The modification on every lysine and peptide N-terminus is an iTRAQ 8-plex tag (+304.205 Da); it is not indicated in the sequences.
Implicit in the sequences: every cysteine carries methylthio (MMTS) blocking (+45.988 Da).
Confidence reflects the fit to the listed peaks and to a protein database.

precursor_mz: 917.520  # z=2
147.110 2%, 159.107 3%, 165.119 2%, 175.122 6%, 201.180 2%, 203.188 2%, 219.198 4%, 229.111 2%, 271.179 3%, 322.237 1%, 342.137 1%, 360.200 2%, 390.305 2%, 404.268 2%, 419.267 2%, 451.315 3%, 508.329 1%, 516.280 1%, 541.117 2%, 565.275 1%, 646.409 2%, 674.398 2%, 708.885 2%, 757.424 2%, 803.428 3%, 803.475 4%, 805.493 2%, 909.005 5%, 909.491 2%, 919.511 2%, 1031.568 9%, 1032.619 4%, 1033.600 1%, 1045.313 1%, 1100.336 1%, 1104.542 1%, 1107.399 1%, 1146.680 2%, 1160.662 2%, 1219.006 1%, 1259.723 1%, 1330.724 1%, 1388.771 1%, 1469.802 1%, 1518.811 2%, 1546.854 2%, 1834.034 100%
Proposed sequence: NLRDIDEVSSLLR, 90%
Modifications: only the fixed ones; Theoretical neutral mass: 1833.0263 Da; Bond coverage: 6 of 12; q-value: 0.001; Source protein: T-complex protein 1 subunit theta (CCT8, P50990); Protein's organism: Homo sapiens; Observed mass: 1833.025 Da; Stretches of unproven order: L2-D4, I5-D6, E7-V8, S9-L11
Assigned peaks:
147.110 2% <?>, 159.107 3% <?>, 165.119 2% <?>, 175.122 6% <y1>, 201.180 2% <?>, 203.188 2% <?>, 219.198 4% <?>, 229.111 2% <?>, 271.179 3% <y2-NH3>, 322.237 1% <?>, 342.137 1% <?>, 360.200 2% <?>, 390.305 2% <?>, 404.268 2% <?>, 419.267 2% <b1>, 451.315 3% <?>, 508.329 1% <?>, 516.280 1% <y9++>, 541.117 2% <?>, 565.275 1% <?>, 646.409 2% <?>, 674.398 2% <?>, 708.885 2% <b10-NH3++>, 757.424 2% <?>, 803.428 3% <?>, 803.475 4% <b4>, 805.493 2% <?>, 909.005 5% <precursor-NH3++>, 909.491 2% <?>, 919.511 2% <?>, 1031.568 9% <b6>, 1032.619 4% <?>, 1033.600 1% <?>, 1045.313 1% <?>, 1100.336 1% <?>, 1104.542 1% <?>, 1107.399 1% <?>, 1146.680 2% <?>, 1160.662 2% <?>, 1219.006 1% <?>, 1259.723 1% <b8>, 1330.724 1% <?>, 1388.771 1% <?>, 1469.802 1% <?>, 1518.811 2% <?>, 1546.854 2% <b11>, 1834.034 100% <?>

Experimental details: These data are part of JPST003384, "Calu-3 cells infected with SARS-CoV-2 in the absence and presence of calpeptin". The sample under study is from Homo sapiens. The sample: strain: Calu-3; material: cells. Peptides were generated by digestion with trypsin. For these measurements the instrument was TripleTOF 5600.